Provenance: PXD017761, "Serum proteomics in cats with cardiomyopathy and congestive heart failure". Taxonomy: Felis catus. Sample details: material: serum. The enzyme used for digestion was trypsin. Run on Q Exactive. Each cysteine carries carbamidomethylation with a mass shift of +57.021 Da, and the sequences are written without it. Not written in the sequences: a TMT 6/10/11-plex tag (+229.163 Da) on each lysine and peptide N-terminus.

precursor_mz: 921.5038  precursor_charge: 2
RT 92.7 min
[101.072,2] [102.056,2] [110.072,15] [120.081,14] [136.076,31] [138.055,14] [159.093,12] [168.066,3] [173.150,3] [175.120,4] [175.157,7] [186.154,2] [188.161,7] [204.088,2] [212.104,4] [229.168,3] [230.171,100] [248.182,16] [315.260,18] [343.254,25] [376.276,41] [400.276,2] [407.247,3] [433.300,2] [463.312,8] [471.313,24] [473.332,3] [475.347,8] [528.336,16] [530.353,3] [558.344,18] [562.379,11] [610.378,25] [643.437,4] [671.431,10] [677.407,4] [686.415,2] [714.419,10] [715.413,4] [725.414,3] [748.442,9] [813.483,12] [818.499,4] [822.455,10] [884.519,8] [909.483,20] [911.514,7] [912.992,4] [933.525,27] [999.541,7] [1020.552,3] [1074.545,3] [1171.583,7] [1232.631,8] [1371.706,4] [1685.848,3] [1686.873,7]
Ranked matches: no peptide assigned